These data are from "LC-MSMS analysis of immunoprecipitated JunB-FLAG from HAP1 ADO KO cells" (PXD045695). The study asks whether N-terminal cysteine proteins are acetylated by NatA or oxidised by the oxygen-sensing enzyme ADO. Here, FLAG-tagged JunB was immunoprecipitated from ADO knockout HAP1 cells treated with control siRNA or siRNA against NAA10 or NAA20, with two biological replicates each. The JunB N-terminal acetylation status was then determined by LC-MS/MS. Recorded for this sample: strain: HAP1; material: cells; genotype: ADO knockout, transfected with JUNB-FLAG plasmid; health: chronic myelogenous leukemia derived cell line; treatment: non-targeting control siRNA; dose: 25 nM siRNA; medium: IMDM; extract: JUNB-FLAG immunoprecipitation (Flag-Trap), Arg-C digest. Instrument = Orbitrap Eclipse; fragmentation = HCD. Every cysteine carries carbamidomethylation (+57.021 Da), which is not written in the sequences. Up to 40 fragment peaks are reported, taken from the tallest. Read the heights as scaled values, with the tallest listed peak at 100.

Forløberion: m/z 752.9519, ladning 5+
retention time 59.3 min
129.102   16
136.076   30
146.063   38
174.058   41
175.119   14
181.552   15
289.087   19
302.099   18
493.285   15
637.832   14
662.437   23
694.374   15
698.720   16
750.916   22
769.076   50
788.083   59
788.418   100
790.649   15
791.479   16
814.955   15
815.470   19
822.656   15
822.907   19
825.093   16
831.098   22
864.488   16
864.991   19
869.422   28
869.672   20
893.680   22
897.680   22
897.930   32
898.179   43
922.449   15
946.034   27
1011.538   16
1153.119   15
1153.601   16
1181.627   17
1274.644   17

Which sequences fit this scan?
(ac)-MDGEEKTYGGCEGPDAMYVKLISSDGHEFIVKR
How sure: almost certain, 98%

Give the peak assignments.
- Imm-Y, 136.076
- a(1), 146.063
- b(1), 174.058
- y(1), 175.119
- b(2), 289.087
- internal DGE, 302.099
- y(8)^2, 493.285
- y(11)^2, 637.832
- y(5), 662.437
- y(12)^2, 694.374
- y(13)^2, 750.916
- y(20)^3, 769.076
- y(21)^3, 788.083
- y(21)^3 M+1, 788.418
- y(6), 791.479
- y(14)^2, 814.955
- y(22)^3, 831.098
- y(15)^2, 864.488
- y(15)^2 M+1, 864.991
- y(25)^3, 922.449
- y(16)^2, 946.034
- y(17)^2, 1011.538
- y(20)^2, 1153.119
- y(21)^2, 1181.627
- y(11), 1274.644

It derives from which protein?
Elongin-C (ELOC, Q15369), residues 1 to 33.

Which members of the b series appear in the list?
b1 and b2.